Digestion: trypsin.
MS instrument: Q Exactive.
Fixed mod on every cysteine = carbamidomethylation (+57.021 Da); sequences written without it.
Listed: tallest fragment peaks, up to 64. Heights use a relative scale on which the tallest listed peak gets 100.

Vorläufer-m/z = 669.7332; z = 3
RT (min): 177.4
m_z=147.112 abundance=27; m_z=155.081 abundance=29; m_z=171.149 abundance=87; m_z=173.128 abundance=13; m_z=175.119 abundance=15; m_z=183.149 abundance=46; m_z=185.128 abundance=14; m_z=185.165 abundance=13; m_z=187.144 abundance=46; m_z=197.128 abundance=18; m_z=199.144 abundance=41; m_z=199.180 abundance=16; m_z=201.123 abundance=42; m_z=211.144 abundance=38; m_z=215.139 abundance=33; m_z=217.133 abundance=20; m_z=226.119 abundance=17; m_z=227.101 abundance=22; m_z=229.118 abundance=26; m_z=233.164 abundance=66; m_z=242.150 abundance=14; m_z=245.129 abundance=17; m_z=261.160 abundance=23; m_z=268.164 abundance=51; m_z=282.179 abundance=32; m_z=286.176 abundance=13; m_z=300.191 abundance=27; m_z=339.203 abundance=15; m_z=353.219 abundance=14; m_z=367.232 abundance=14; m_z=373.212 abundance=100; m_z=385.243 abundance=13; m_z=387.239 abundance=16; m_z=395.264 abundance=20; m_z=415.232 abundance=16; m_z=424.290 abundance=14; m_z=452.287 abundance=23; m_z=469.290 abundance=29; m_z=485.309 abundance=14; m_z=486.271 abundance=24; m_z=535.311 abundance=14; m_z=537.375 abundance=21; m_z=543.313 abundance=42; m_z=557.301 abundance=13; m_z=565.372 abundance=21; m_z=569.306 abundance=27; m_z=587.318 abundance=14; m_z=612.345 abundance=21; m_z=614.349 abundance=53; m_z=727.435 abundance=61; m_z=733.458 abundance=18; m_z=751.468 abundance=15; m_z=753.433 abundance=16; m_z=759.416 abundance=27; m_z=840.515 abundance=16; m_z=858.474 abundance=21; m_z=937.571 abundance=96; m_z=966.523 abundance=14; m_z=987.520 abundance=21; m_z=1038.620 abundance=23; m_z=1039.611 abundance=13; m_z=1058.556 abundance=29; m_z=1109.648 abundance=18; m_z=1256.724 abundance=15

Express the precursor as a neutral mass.
A neutral mass of 2006.178 Da follows from (m/z − 1.00728) × 3.

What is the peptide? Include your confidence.
VVTIAPGLFATPLLAGLPEK
Reliability: 0.99
Not ruled out: none

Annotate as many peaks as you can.
y1: 147.112
y3: 373.212
y5: 543.313
y6: 614.349
y7: 727.435
y8: 840.515
y9: 937.571
y9(2+): 469.290
y10: 1038.620
y11: 1109.648
y12: 1256.724
b2: 199.144
b3: 300.191
b8: 751.468
y15-H2O(2+): 753.433
b3-H2O: 282.179
b4-H2O: 395.264
b8-H2O: 733.458
a2: 171.149
int PG: 155.081
int VT-CO: 173.128
int PL-CO: 183.149
int IA: 185.128
int TI-CO: 187.144
int TI-H2O: 197.128
int VT: 201.123
int PL: 211.144
int TI: 215.139
int APG: 226.119
int PE: 227.101
int LAG: 242.150
int PGL: 268.164
int TIA: 286.176
int IAPG: 339.203
int VTIA: 385.243
int PGLF: 415.232
int PLLAG: 452.287
int PGLFA: 486.271
int PLLAGL: 565.372
int PGLFAT: 587.318
Looks chimeric with: FLSQPFQVAEVFTGHLGK/3 at m/z 669.02, with b2 261.160, y6 612.345, y7 759.416, y9 987.520, y10 1058.556